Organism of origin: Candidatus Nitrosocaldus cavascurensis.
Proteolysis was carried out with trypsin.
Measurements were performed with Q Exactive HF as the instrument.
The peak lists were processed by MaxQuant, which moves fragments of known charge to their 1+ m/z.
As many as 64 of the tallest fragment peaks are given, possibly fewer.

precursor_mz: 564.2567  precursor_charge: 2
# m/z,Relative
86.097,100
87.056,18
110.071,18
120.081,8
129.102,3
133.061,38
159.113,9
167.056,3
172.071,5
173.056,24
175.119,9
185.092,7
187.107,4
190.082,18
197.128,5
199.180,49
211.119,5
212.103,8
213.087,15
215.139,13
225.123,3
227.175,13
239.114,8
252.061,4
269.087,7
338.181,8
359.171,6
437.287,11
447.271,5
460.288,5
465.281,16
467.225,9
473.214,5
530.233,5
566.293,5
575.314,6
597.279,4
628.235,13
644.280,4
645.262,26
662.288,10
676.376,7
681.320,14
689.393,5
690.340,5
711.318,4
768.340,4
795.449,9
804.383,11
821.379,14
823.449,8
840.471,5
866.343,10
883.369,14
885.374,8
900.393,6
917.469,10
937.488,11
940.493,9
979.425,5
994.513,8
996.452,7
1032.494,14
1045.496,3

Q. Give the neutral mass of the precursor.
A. It comes to 1126.499 Da, via (m/z − 1.00728) × 2.

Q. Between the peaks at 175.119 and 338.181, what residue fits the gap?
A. Difference 163.062, in line with tyrosine (Y) (residue mass 163.063).

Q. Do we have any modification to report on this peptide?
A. Yes, the peptide carries oxidation on M4.

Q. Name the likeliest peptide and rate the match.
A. ELGM[+15.9949]DVEYR
Chance of being right: 99%
Other contenders: none in contention

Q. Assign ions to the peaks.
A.
* 86.10 = imm. L/I
* 175.12 = y1
* 215.14 = a2
* 225.12 = b2-H2O
* 338.18 = y2
* 467.23 = y3
* 566.29 = y4
* 681.32 = y5
* 821.38 = y7-CH4SO
* 885.37 = y7

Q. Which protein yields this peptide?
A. ABC-type nitrate/sulfonate/bicarbonate transport system, periplasmic component (NCAV_1207, A0A2K5ARZ5), residues 66 to 74.

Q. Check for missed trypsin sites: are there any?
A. Zero.

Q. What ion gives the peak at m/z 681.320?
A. The signal at m/z 681.320 corresponds to y5, namely the last 5 residues (DVEYR), charge 1+.